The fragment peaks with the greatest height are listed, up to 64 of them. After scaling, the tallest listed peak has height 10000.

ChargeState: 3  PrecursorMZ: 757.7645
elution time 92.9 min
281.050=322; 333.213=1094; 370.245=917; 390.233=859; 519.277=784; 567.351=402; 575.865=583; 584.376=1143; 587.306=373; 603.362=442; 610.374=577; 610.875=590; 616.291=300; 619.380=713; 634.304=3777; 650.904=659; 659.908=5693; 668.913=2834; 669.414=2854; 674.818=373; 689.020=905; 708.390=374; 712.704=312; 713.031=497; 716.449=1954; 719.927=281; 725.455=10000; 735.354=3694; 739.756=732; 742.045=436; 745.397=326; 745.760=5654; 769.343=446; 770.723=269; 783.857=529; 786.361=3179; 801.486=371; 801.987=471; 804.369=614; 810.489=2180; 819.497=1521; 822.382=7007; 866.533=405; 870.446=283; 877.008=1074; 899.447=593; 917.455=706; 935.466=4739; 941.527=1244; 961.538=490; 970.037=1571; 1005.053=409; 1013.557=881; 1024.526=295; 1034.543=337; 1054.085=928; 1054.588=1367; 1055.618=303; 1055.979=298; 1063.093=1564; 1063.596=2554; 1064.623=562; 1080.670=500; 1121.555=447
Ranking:
1. TIQLKPVGTVLSVLSTDEGSVK - 0.99
PTMs: none
Calculated monoisotopic mass: 2270.2733 Da
Error: -0.7 ppm
Bonds covered: 12 of 21
Precursor neutral mass: 2270.272 Da
Labelled peaks:
725.455 b14++
822.382 y8+
659.908 b13-H2O++
935.466 y9+
634.304 y6+
735.354 y7+
669.414 b13++ isotope
668.913 b13++
1063.596 b21++ isotope
810.489 b16-H2O++
716.449 b14-H2O++
970.037 b19++
1063.093 b21++
819.497 b16++
1054.588 b21-NH3++
941.527 b18++
584.376 b5+
333.213 y3+
877.008 b17++
1054.085 b21-H2O++
370.245 QLK internal
1013.557 b20++
390.233 y4+
519.277 y5+
619.380 b12++
917.455 y9-H2O+
804.369 y8-H2O+
610.875 b12-H2O++ isotope
575.865 b11++
610.374 b12-H2O++
961.538 b19-NH3++
1121.555 y11+
1005.053 b20-NH3++
567.351 b5-NH3+
1034.543 y10+
616.291 y6-H2O+

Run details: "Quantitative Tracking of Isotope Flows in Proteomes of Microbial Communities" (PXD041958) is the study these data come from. Conditions of this sample: organism: acid mine drainage microbial community; material: biofilm; time: time point 0; setting: laboratory bioreactor, 40 °C, aerobic. Protease used: trypsin. Instrument: LTQ Orbitrap Velos, CID.